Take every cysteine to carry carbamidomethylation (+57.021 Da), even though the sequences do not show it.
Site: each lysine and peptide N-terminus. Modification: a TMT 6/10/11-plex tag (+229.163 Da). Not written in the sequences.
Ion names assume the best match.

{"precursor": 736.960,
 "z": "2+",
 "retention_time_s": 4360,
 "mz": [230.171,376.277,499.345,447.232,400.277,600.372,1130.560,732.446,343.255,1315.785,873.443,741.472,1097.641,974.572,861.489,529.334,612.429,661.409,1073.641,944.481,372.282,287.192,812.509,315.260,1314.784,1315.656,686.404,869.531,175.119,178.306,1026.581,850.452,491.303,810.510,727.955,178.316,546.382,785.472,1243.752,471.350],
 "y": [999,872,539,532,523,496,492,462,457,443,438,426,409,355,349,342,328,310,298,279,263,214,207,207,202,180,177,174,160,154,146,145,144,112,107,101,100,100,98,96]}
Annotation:
376.277 → y1
491.303 → y2
661.409 → y4
732.446 → y5
861.489 → y6
974.572 → y7
1073.641 → y8
287.192 → b1
400.277 → b2
499.345 → b3
612.429 → b4
741.472 → b5
812.509 → b6
869.531 → b7
1097.641 → b9
372.282 → a2
471.350 → a3
727.955 → precursor-H2O(2+)
230.171 → cleaved tag
Suggested sequence: GIVIEAGLDK
Match probability: 99%
Modified residues: only the fixed ones | Bond coverage: 9 of 9 | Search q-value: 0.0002 | Observed mass: 1471.905 Da | Stretches of unproven order: none
Further peaks fit a co-eluting peptide: LWAPITDSNAR/2 at m/z 736.91, with y1 175.119, y4 447.232, b2 529.334, b3 600.372, b5 810.510, y8 873.443, y9 944.481, b7 1026.581, y10 1130.560

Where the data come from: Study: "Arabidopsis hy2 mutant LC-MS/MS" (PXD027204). The sample was taken from Arabidopsis thaliana. Sample details: strain: Col-4; material: seedlings; genotype: wild type; medium: half-strength Murashige and Skoog, 1% sucrose, agar; fraction: 5. Proteolytic enzyme: trypsin. Fragmentation: HCD; instrument: Orbitrap Fusion Lumos.